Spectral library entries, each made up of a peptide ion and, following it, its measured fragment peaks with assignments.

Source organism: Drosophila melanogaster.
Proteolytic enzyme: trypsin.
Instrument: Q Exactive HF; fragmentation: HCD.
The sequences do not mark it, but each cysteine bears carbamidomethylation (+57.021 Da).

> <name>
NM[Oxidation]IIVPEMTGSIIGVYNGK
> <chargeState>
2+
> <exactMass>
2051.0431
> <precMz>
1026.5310
 ProductMz         RA        Ion
================================
    162.85        3.0
    170.09        5.5
    181.06       14.6
    182.07        3.6
    198.09        3.3   b2-CH4SO
    204.13        3.5         y2
    227.10        4.4 internal-PE
    227.18        2.5 internal-II
    244.16        5.8
    245.06        5.8     b2-NH3
    262.09      100.0         b2
    264.08        2.7
    301.15        2.5     y3-NH3
    311.17        8.6   b3-CH4SO
    318.18        4.7         y3
    330.15        3.0
    347.18        5.8         a3
    357.16        3.2     b3-H2O
    358.14       10.2     b3-NH3
    361.15        6.8
    374.21        3.5 internal-M[Oxidation]II
    375.17       90.1         b3
    402.20        3.2
    429.22        3.9
    459.19        2.6 internal-PEMT
    460.26       12.3         a4
    464.21        2.9     y4-NH3
    471.23        5.3     b4-NH3
    474.24       10.8
    481.24       12.6         y4
    488.25       45.7         b4
    506.30        4.4
    523.32        4.4   b5-CH4SO
    542.30        3.5
    559.33        4.9
    570.29        4.3     b5-NH3
    580.31        2.8         y5
    585.23        2.6
    587.32        8.7         b5
    603.23        3.7
    637.33       24.4         y6
    698.32        6.8
    716.33        5.5
    733.38        4.1      y14++
    740.34        3.6
    750.41       18.1         y7
    759.29        3.0
    811.40        3.2
    829.41        6.5
    863.49        4.2         y8
    886.43        3.4
    967.48        3.4
    985.50        6.9
   1007.55        6.2        y10
   1108.59        5.7        y11
   1148.56        3.5
   1239.64        6.2        y12
   1292.78        5.5
   1447.71        3.5    y14-H2O
   1448.72       10.2    y14-NH3
   1465.74       71.2        y14
   1564.81       15.4        y15
   1565.79       12.0
   1677.89        6.4        y16
Confidence: 99%

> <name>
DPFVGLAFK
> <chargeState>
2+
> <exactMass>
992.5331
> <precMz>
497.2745
 ProductMz         RA        Ion
================================
     69.59        2.9
     70.07       66.8      imm P
     70.08        3.1
     70.21        2.6
     72.08       15.0      imm V
     73.14        3.5
     76.45        2.7
     84.07        3.2
     84.08       15.8  imm K-NH3
     84.09        3.0
     86.10       32.4    imm L/I
     88.04        5.7         a1
     97.52        2.6
    110.07        5.4
    119.50        3.3
    119.51        3.6
    120.08      100.0      imm F
    125.07        3.3
    126.17        3.2
    126.22        4.0
    129.10       18.1     y1-H2O
    130.09       12.1     y1-NH3
    136.08        9.5
    147.11       18.1         y1
    150.20        2.8
    154.26        2.9
    164.72        2.7
    167.08        4.9
    168.38        2.7
    171.11        3.4 internal-GL
    185.09       64.4         a2
    195.08        3.3     b2-H2O
    196.06        3.4
    213.09       34.1         b2
    217.13       16.9 internal-PF-CO
    218.54       49.1
    218.56       20.7
    219.15       15.7
    242.15       17.8 internal-GLA
    245.13       11.7 internal-PF
    249.16        4.7
    255.11        5.0
    270.18        4.5 internal-VGL
    276.17        3.3     y2-H2O
    283.11       10.8
    294.18       34.4         y2
    304.17        4.9 internal-FVG
    313.23        2.8
    325.12        3.2
    341.22        4.1 internal-VGLA
    342.14        4.7     b3-H2O
    360.16       34.8         b3
    365.22       24.3         y3
    375.20        3.5
    389.22        3.4 internal-GLAF
    428.64        3.0
    439.76       10.7       y8++
    460.29       10.3     y4-H2O
    478.30        5.3         y4
    488.29        3.1
    535.32       62.5         y5
    634.39       44.8         y6
    681.72        2.7
    781.46       36.0         y7
Confidence: 99%

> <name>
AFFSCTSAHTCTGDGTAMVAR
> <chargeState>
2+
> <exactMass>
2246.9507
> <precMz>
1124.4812
 ProductMz         RA        Ion
================================
    154.34        4.6
    175.12       26.5         y1
    191.12        8.1         a2
    219.11       16.3         b2
    246.16       14.6         y2
    288.20        5.2
    302.76        6.9
    345.22        4.6         y3
    366.18        5.2         b3
    416.26        7.8
    427.29        6.8
    453.21        6.3         b4
    476.26        4.9         y4
    490.24       16.6
    503.30        5.4
    504.30        6.1
    547.31        6.6         y5
    688.81        7.5      y13++
    705.37      100.0         y7
    761.08        6.1
    763.34        4.9
    767.84        4.3      y15++
    794.43        4.6
    818.36       16.0      y16++
    863.50        6.0
    877.42       24.4         y9
    907.41        4.9
    941.90       19.5      y18++
    974.46        3.9
    978.47       20.6        y10
    981.42        6.9         a9
    996.48       23.3
   1000.58       86.1
   1009.42       20.1         b9
   1010.43        7.3
   1015.43       18.9      y19++
   1036.54       30.0
   1037.53       17.7
   1038.51        5.4
   1070.58        4.7
   1071.84        4.8
   1106.97        6.8
   1107.49       16.1
   1110.45        5.3        b10
   1115.48       48.8 precursor-H2O++
   1116.47       33.8
   1138.50       42.8        y11
   1200.62        6.7
   1239.54       80.4        y12
   1335.67        7.1
   1358.62        5.7
   1367.67        6.1
   1374.65        8.4
   1376.61       79.4        y13
   1378.60        6.0
   1441.79        6.4
   1447.63       33.0        y14
   1516.66        5.4    y15-H2O
   1534.67       31.4        y15
   1543.58       17.6        b14
   1635.72       14.7        y16
   1708.90       18.3
   1710.15        5.5
   1883.81        6.4
Confidence: 99%

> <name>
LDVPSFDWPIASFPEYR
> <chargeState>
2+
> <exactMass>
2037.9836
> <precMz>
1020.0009
 ProductMz         RA        Ion
================================
    157.10        2.9 internal-PS-CO
    159.09        6.1      imm W
    167.08        2.6 internal-PS-H2O
    175.12        5.0         y1
    183.11        2.0
    185.09        5.4 internal-PS
    200.14        6.2
    201.12        4.5         a2
    215.14        1.9
    227.17        1.9
    228.14        4.2
    229.12       12.7         b2
    282.18        1.7 internal-PIA
    302.11        1.7 internal-DW
    302.77        2.4
    312.15        2.4 internal-DVP
    314.15        5.9 internal-PSF-H2O
    328.19        1.6         b3
    330.17        5.4
    332.16        2.9 internal-PSF
    338.18       14.3         y2
    343.16        1.7
    350.13        1.5 internal-SFD
    421.84        2.7
    425.24        1.9         b4
    429.18        2.4
    447.19       34.2 internal-PSFD
    547.25        2.0     y4-NH3
    564.28       14.9         y4
    589.28        2.2
    605.27       16.2
    633.27       10.5 internal-PSFDW
    711.35       10.1         y5
    718.35        1.6
    759.46        1.6
    798.38       15.0         y6
    843.40        1.5
    856.40        1.9      y14++
    861.38        2.6
    869.41       16.5         y7
    973.49        1.6
    982.49        4.5         y8
    983.50        4.6
   1061.54        2.0     y9-H2O
   1062.53        2.0     y9-NH3
   1079.28        2.2
   1079.55      100.0         y9
   1169.66        1.9
   1265.63       26.8        y10
   1284.68        2.5
   1355.69        5.5
   1380.67       15.8        y11
   1382.65        2.2
   1459.69        1.9
   1467.71        1.7
   1468.71        1.7
   1484.75        5.5
   1527.71        5.9        y12
   1597.80        2.6
   1614.75        7.7        y13
   1687.32        7.7
   1687.90        1.9
   1711.83       14.7        y14
   1713.80        5.6
Confidence: 99%